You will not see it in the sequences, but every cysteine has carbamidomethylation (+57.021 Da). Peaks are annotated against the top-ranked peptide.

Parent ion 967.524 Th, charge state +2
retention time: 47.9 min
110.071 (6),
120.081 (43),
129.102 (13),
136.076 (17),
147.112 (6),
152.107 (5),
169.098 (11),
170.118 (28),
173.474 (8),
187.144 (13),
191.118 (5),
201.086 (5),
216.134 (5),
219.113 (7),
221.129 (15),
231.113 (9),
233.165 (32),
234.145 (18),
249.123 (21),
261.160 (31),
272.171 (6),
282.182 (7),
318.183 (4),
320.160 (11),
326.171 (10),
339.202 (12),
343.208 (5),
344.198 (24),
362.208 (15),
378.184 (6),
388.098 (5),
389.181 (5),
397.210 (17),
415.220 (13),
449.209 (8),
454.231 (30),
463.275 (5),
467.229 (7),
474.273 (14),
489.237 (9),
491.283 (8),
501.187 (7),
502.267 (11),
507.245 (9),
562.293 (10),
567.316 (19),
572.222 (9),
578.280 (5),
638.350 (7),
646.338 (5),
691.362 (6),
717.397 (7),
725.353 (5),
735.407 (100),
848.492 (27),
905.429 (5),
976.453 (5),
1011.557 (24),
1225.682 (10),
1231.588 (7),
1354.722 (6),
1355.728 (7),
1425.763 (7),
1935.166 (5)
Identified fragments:
147.11 → y1 +K
234.15 → y2 +S
397.21 → y3 +Y
454.23 → y4 +G
567.32 → y5 +L
638.35 → y6 +A
735.41 → y7 +P
848.49 → y8 +L
1011.56 → y9 +Y
1225.68 → y10 +K(+86.04)
1354.72 → y11 +E
1425.76 → y12 +A
261.16 → b2 +IF
362.21 → b3 +T
129.10 → y1-H2O
216.13 → y2-H2O
717.40 → y7-H2O
344.20 → b3-H2O
233.17 → a2
169.10 → internal PA
191.12 → internal FA-CO
201.09 → internal AE
219.11 → internal FA
221.13 → internal FT-CO
231.11 → internal FT-H2O
249.12 → internal FT
282.18 → internal LPA
320.16 → internal TFA
339.20 → internal PALG
415.22 → internal AEK(+86.04)
467.23 → internal FTFA
489.24 → internal EK(+86.04)Y-H2O
491.28 → internal K(+86.04)YL
502.27 → internal PALGY
507.25 → internal EK(+86.04)Y
578.28 → internal AEK(+86.04)Y
120.08 → Imm-F
136.08 → Imm-Y
1355.73 → y11 M+1
Candidate peptides:
1. IFTFAEK(+86.04)YLPALGYSK (0.90)
PTMs: hydroxyisobutyrylation on K7
Formula: C95H140N18O25
Theoretical neutral mass: 1933.0237 Da
Backbone bonds with an ion: 14 of 15
Residues the ladder does not order: I1-F2

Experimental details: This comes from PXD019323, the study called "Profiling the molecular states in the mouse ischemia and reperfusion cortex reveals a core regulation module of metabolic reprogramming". This sample is of Mus musculus origin. Digestion: trypsin. The measurements used Q Exactive Plus as the mass spectrometer and HCD for fragmentation.